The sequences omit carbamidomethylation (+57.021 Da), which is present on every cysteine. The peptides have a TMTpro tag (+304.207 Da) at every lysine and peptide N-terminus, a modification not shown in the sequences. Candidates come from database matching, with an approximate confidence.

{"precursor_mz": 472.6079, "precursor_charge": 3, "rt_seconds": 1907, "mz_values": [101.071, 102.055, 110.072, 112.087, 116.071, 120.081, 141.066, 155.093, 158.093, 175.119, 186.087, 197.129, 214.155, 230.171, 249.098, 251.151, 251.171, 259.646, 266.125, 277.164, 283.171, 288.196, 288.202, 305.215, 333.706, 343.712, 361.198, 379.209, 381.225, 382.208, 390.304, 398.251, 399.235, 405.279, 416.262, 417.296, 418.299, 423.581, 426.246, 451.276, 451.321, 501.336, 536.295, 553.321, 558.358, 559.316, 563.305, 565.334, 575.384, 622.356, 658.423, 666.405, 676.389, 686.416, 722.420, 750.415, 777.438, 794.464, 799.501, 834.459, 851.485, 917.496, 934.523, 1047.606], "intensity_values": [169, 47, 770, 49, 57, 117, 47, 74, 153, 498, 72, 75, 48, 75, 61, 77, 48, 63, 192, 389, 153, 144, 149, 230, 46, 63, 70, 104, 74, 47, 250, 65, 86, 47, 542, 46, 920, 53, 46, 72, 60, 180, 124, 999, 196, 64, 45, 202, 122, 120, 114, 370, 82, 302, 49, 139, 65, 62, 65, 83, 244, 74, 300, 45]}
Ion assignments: y1 (175.119), y2 (288.202), y3 (416.262), y4 (553.321), y4++ (277.164), y5 (666.405), y5++ (333.706), y6 (794.464), y7 (851.485), y7++ (426.246), b1 (418.299), b2 (565.334), b3 (622.356), b4 (750.415), y1-NH3 (158.093), y3-H2O (398.251), y3-NH3 (399.235), y4-NH3 (536.295), y6-NH3 (777.438), y7-NH3 (834.459), y8-CH4SO (934.523), b2-CH4SO (501.336), b3-CH4SO (558.358), b4-CH4SO (686.416), b5-CH4SO (799.501), a1 (390.304), a4 (722.420), precursor-CH4SO+++ (451.276), GQ internal (186.087), IH internal (251.151), HQ internal (266.125), QIH internal (379.209), immonium Q (101.071), immonium H (110.072), immonium R-NH3 (112.087), intact tag (305.215)
Assignment: LM(+15.99)GQIHQLR (99%)
Mods: oxidation on M2 | Elemental formula: C55[13C]7H107N17[15N]2O16S | Explained intensity: 81% | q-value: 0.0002 | From protein: Golgin subfamily A member 5 (GOLGA5, Q8TBA6) | Protein positions: 485-493

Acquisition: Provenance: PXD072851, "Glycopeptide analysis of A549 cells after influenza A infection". Protease used: trypsin. Dissociation method: HCD.